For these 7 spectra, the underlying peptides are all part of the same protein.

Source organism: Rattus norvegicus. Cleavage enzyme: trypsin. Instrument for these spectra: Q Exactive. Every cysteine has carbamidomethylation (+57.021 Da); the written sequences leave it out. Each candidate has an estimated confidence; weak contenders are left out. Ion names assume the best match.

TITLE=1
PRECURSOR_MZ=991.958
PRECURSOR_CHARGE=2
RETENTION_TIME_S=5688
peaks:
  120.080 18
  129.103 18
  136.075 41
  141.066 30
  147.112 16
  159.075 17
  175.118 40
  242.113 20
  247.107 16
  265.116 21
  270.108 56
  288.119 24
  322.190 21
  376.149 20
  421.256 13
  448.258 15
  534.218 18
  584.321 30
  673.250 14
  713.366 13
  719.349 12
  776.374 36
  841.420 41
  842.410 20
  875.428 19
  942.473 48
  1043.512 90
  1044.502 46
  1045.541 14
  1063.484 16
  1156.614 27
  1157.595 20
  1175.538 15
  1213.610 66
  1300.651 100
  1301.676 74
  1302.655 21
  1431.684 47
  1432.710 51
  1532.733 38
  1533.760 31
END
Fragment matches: 175.118 y1 +R | 322.190 y2 +F | 421.256 y3 +V | 584.321 y4 +Y | 713.366 y5 +E | 841.420 y7 +GA | 942.473 y8 +T | 1043.512 y9 +T | 1156.614 y10 +L | 1213.610 y11 +G | 1300.651 y12 +S | 1431.684 y13 +M | 1532.733 y14 +T | 159.075 b2 +GT | 288.119 b3 +E | 141.066 b2-H2O | 270.108 b3-H2O | 534.218 b5-H2O | 247.107 int. YT-H2O | 265.116 int. YT | 120.080 immonium F | 136.075 immonium Y
Suggested sequence: GTEYTMSGLTTGAEYVFR
ID confidence: very strong, 99%

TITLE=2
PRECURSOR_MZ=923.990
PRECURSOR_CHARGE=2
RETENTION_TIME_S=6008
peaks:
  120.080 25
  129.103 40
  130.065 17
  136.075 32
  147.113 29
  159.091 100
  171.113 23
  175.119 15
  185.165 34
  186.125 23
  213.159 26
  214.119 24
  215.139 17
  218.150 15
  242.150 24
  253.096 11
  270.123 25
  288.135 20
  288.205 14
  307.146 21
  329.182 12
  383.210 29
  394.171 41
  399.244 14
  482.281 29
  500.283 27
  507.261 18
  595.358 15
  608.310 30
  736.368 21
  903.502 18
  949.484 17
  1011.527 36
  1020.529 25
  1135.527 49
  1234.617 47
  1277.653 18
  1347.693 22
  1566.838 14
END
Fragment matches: 147.113 y1 +K | 307.146 y2 +C | 394.171 y3 +S | 507.261 y4 +L | 608.310 y5 +T | 736.368 y6 +Q | 949.484 y8 +NV | 1020.529 y9 +A | 1135.527 y10 +D | 1234.617 y11 +V | 1347.693 y12 +L | 213.159 b2 +LV | 399.244 b3 +W | 500.283 b4 +T | 129.103 y1-H2O | 482.281 b4-H2O | 595.358 b5-H2O | 185.165 a2 | 186.125 int. NV-CO | 214.119 int. NV | 215.139 int. TL | 270.123 int. WT-H2O | 288.135 int. WT | 329.182 int. VQT | 159.091 immonium W
Suggested sequence: LVWTLVDANVQTLSCK
ID confidence: very strong, 99%

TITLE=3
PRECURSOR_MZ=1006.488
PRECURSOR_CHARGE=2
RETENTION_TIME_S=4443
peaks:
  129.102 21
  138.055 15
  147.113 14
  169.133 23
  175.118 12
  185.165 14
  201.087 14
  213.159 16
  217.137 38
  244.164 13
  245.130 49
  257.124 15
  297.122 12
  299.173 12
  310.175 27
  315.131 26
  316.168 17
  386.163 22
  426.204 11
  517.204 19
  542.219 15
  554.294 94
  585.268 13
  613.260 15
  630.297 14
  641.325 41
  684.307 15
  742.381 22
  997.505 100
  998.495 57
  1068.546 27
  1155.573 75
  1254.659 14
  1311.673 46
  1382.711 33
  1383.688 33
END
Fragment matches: 147.113 y1 +K | 310.175 y2 +Y | 554.294 y4 +PF | 641.325 y5 +S | 742.381 y6 +T | 997.505 y9 +PSA | 1068.546 y10 +A | 1155.573 y11 +S | 1254.659 y12 +V | 1311.673 y13 +G | 1382.711 y14 +A | 245.130 b2 +IM | 316.168 b3 +A | 630.297 b6 +ENA | 129.102 y1-H2O | 542.219 b5-NH3 | 613.260 b6-NH3 | 684.307 b7-NH3 | 217.137 a2 | 201.087 int. AE | 257.124 int. NAA | 297.122 int. AEN-H2O | 299.173 int. AAGV | 315.131 int. AEN
Suggested sequence: IMAENAAGVSAPSATSPFYK
ID confidence: very strong, 99%

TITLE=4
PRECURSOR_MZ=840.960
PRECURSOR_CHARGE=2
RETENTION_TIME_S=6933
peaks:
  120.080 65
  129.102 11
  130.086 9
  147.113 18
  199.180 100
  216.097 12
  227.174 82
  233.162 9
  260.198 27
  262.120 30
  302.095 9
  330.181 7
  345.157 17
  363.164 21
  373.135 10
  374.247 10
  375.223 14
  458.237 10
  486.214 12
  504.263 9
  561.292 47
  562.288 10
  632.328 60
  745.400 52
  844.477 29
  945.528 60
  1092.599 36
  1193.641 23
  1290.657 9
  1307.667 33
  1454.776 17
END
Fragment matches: 147.113 y1 +K | 260.198 y2 +L | 375.223 y3 +D | 504.263 y4 +E | 561.292 y5 +G | 632.328 y6 +A | 745.400 y7 +L | 844.477 y8 +V | 945.528 y9 +T | 1092.599 y10 +F | 1193.641 y11 +T | 1307.667 y12 +N | 1454.776 y13 +F | 227.174 b2 +LL | 374.247 b3 +F | 129.102 y1-H2O | 130.086 y1-NH3 | 1290.657 y12-NH3 | 199.180 a2 | 216.097 int. NT | 262.120 int. FN | 345.157 int. FNT-H2O | 363.164 int. FNT | 373.135 int. AGED | 120.080 immonium F
Suggested sequence: LLFNTFTVLAGEDLK
ID confidence: very strong, 99%

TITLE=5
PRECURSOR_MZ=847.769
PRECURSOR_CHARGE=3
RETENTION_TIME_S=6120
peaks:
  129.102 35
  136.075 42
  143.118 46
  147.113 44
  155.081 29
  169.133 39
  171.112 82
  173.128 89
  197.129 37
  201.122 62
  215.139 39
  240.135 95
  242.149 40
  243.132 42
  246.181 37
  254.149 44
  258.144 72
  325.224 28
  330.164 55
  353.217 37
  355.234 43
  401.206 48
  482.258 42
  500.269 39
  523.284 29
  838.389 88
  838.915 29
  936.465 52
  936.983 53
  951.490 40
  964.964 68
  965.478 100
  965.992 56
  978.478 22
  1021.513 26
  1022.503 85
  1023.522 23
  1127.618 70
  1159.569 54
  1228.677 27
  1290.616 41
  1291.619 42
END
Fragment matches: 147.113 y1 +K | 246.181 y2 +V | 523.284 y5 +GGY | 838.389 y8 +GEE | 1022.503 y10 +AI | 1159.569 y11 +H | 1290.616 y12 +M | 936.465 y18++ | 964.964 y19++ +G | 1021.513 y20++ +I | 171.112 b2 +VA | 258.144 b3 +S | 500.269 b5 +IE | 129.102 y1-H2O | 240.135 b3-H2O | 353.217 b4-H2O | 482.258 b5-H2O | 936.983 b19-NH3++ | 143.118 a2 | 155.081 int. GP | 169.133 int. PV-CO | 173.128 int. SI-CO | 197.129 int. PV | 201.122 int. SI | 215.139 int. IE-CO | 242.149 int. QI | 243.132 int. IE | 254.149 int. GPV | 330.164 int. SIE | 136.075 immonium Y | 1291.619 y12 isotope
Suggested sequence: VASIEIGPVSGQIMHAIGEEGGYVK
ID confidence: very strong, 99%

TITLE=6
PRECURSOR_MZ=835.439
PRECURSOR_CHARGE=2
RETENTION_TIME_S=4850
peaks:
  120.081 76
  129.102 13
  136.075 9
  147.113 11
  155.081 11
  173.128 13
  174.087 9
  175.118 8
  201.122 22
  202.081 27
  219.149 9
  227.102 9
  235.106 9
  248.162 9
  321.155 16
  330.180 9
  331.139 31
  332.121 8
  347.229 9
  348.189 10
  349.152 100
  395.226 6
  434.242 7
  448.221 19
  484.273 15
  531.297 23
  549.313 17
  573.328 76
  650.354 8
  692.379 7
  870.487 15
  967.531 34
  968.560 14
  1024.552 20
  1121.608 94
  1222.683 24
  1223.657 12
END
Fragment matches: 147.113 y1 +K | 248.162 y2 +T | 347.229 y3 +V | 573.328 y5 +PE | 870.487 y8 +PSI | 967.531 y9 +P | 484.273 y9++ | 1024.552 y10 +G | 1121.608 y11 +P | 1222.683 y12 +T | 202.081 b2 +NS | 349.152 b3 +F | 448.221 b4 +V | 129.102 y1-H2O | 331.139 b3-H2O | 332.121 b3-NH3 | 174.087 a2 | 321.155 a3 | 155.081 int. PG | 173.128 int. VT-CO | 201.122 int. VT | 227.102 int. PE | 235.106 int. SF | 330.180 int. FVT-H2O | 348.189 int. FVT | 395.226 int. PPSI | 120.081 immonium F
Suggested sequence: NSFVTPGPPSIPEVTK
ID confidence: very strong, 99%

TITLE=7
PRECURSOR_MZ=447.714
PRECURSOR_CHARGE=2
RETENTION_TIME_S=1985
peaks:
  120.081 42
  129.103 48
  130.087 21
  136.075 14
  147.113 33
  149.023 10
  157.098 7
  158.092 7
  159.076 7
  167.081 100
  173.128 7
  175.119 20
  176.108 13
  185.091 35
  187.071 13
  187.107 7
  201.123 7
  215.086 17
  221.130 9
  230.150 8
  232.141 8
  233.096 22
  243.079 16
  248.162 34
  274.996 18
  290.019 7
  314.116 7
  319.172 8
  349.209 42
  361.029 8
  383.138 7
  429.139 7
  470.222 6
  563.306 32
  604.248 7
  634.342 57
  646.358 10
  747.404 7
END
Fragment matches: 147.113 y1 +K | 248.162 y2 +T | 349.209 y3 +T | 563.306 y5 +DV | 634.342 y6 +A | 129.103 y1-H2O | 130.087 y1-NH3 | 230.150 y2-H2O | 243.079 b2-H2O | 314.116 b3-H2O | 233.096 a2
Suggested sequence: EMADVTTK
ID confidence: very strong, 99%

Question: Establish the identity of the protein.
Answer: Titin (Ttn, A0A8I5ZUN3).